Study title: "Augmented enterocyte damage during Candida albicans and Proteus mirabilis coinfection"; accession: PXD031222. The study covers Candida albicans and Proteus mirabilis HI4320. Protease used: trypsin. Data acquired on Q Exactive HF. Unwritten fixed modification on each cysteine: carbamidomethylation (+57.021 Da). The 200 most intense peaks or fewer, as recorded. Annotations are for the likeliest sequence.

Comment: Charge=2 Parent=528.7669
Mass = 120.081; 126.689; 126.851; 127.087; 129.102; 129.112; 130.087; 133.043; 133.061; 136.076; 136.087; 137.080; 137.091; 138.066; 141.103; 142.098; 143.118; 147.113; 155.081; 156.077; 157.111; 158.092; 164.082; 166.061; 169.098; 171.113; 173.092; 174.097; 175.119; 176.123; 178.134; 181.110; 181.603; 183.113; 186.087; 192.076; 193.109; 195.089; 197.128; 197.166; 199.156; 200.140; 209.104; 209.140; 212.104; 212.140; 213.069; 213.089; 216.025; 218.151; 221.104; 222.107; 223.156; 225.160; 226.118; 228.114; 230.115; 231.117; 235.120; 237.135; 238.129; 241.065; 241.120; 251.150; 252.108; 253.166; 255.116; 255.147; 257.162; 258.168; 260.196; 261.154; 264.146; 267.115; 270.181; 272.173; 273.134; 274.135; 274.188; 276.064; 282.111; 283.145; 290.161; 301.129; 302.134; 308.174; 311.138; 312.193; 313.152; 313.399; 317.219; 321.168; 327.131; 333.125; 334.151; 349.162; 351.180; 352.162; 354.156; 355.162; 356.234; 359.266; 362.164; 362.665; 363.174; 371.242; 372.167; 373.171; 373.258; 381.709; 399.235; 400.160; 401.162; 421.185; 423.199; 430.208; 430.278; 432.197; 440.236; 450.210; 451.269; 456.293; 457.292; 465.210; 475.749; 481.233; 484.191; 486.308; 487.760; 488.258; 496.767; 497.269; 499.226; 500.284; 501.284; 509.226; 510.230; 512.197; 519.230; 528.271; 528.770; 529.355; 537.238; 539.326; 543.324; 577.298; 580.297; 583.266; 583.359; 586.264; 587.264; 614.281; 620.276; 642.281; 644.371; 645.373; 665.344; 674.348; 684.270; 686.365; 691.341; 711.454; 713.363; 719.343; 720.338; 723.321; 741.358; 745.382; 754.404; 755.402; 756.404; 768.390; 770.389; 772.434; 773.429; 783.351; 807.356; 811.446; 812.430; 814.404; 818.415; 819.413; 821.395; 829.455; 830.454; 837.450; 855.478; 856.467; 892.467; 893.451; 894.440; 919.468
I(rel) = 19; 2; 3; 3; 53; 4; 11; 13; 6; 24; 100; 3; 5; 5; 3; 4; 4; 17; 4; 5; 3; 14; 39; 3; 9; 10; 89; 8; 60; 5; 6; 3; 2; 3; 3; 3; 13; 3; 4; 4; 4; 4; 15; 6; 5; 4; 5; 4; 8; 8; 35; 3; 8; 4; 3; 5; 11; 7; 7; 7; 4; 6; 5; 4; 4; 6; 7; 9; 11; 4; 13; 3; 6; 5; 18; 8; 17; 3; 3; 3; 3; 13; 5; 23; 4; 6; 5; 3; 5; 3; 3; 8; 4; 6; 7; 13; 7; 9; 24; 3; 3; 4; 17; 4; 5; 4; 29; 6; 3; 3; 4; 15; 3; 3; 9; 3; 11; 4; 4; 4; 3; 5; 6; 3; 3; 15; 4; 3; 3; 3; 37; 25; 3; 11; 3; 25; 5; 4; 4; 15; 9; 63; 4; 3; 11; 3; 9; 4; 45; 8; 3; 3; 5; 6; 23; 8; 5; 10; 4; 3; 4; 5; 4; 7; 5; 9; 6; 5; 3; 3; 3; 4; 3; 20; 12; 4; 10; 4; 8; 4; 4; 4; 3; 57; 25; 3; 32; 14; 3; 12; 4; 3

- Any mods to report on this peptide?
  Modified: yes (an acetaldehyde adduct on the N-terminus and oxidation on M6).

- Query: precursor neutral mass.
  A neutral mass of 1055.519 Da follows from (m/z − 1.00728) × 2.

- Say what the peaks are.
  [(129.112, "R immonium"), (136.087, "a1+"), (137.091, "a1+ iso1"), (158.092, "y1-NH3+"), (164.082, "b1+"), (175.119, "y1+"), (176.123, "y1+ iso1"), (193.109, "a2+"), (221.104, "b2+"), (222.107, "b2+ iso1"), (257.162, "y2-NH3+"), (274.188, "y2+"), (321.168, "a3+"), (349.162, "b3+"), (356.234, "y3-NH3+"), (373.258, "y3+"), (432.197, "b4-H2O+"), (450.210, "b4+"), (456.293, "y4-CH4SO+"), (496.767, "precursor-CH4SO++"), (497.269, "precursor-CH4SO++ iso1"), (519.230, "b5-H2O+"), (528.770, "precursor++"), (537.238, "b5+"), (543.324, "y5-CH4SO+"), (620.276, "b6-CH4SO+"), (644.371, "y6-CH4SO+"), (645.373, "y6-CH4SO+ iso1"), (691.341, "y6-NH3+"), (719.343, "b7-CH4SO+"), (772.434, "y7-CH4SO+"), (783.351, "b7+"), (818.415, "y7-H2O+"), (819.413, "y7-H2O+ iso1"), (829.455, "y8-CH4SO+"), (830.454, "y8-CH4SO+ iso1"), (893.451, "y8+")]

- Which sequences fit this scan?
  1. [Delta:H(2)C(2)]-HGQTSM[Oxidation]VVR (highly likely)

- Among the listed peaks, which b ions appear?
  b1, b2, b3, b4, b5 and b7.

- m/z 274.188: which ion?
  Peak m/z 274.188 -> y2+: the last 2 residues (VR), charge 1+.

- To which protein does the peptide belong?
  Fructose-bisphosphate aldolase (fbaA, B4EUH9, Proteus mirabilis), residues 337 to 345.